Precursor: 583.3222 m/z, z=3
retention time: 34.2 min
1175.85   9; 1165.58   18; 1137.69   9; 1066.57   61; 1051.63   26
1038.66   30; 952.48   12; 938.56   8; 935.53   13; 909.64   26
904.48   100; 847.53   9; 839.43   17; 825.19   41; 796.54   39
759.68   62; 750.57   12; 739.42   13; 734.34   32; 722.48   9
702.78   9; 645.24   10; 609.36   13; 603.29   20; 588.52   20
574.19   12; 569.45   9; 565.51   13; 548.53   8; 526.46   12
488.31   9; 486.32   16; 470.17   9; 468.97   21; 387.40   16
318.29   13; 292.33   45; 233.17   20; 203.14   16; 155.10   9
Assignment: VMNDLHEIGGVPVVLR (99%)
Explained intensity: 61% | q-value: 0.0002 | Neutral mass: 1746.945 Da | Stretches of unproven order: V14-R16
Annotated peaks: 759.68 (y14++), 1066.57 (b10), 292.33 (y5++), 825.19 (y15++), 796.54 (y8), 1038.66 (y10), 909.64 (y9), 468.97 (y13+++), 588.52 (y11++), 1165.58 (b11), 839.43 (b7), 203.14 (a2), 486.32 (y4), 387.40 (y3), 739.42 (y7), 565.51 (y5-H2O), 750.57 (y14-H2O++), 952.48 (b8), 645.24 (y12++), 722.48 (y7-NH3 or b14-NH3++), 1175.85 (y11), 702.78 (y13++)

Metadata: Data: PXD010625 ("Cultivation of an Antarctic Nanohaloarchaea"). Sample conditions: run type: fraction series; organism: Candidatus Nanohaloarchaeum antarcticus with Halorubrum lacusprofundi (enrichment co-culture); material: cells (whole cell protein extract); extract: SDS-PAGE gel slice, in-gel trypsin digest; fraction: gel slice 52-95 kDa. Digestion: trypsin. The instrument used was Orbitrap Fusion Lumos. Low-resolution MS/MS; allow 0.5 m/z on fragment masses.